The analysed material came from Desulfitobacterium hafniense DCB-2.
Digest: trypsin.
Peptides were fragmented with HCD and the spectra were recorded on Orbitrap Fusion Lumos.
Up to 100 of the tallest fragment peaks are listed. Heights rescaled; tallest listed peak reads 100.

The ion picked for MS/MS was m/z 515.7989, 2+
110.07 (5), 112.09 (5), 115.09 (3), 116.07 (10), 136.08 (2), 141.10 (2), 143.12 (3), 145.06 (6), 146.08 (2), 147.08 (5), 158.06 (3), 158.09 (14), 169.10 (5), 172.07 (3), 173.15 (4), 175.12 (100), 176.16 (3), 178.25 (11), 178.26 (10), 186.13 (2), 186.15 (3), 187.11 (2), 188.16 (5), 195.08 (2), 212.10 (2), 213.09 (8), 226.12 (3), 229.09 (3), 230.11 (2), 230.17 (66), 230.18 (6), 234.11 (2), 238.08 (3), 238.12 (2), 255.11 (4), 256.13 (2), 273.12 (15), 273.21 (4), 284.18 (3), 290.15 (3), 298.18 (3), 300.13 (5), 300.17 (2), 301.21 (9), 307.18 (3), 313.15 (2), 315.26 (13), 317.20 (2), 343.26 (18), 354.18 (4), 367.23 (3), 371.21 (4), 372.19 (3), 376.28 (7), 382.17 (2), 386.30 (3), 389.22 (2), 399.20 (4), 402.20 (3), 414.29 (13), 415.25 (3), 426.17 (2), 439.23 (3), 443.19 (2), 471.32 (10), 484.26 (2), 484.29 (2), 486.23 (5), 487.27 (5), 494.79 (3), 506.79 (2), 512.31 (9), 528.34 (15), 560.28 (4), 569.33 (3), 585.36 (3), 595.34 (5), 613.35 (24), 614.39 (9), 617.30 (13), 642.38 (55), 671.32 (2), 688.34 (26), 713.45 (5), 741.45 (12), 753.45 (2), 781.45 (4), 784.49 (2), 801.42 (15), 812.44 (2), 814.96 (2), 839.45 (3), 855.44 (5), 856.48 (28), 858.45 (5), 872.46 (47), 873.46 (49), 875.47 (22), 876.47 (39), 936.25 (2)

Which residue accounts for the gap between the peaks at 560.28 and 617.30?
The distance between the peaks is 57.02, which fits the residue mass of glycine (G), 57.02.

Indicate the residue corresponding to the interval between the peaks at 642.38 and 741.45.
Observed 99.07, residue mass 99.07, matched to valine (V).

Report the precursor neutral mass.
With 1.00728 as the proton mass, (m/z − 1.00728) × 2 = 1029.583 Da.

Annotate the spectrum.
112.09  immonium R-NH3
158.09  y1-NH3+
172.07  int(GN)
175.12  y1+
229.09  int(GGN)
230.17  intact tag
273.12  y2-NH3+
290.15  y2+
300.13  int(AGGN)
315.26  a1+
343.26  b1+
371.21  y3-H2O+
372.19  y3-NH3+
386.30  a2+
389.22  y3+
414.29  b2+
471.32  b3+
486.23  y4-NH3+
506.79  precursor-H2O++
528.34  b4+
560.28  y5+
614.39  a5+
617.30  y6+
642.38  b5+
671.32  y7-NH3+
688.34  y7+
713.45  a6+
741.45  b6+
839.45  b7-NH3+
856.48  b7+

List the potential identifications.
1. [TMT6plex]-LAGGNVDR [0.99]

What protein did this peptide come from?
Flotillin-like protein FloA (floA, B8FYJ9), residues 85 to 92.

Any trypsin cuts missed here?
None present.

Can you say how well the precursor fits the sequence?
Calculated m/z 515.7958 implies an error of +6.1 ppm.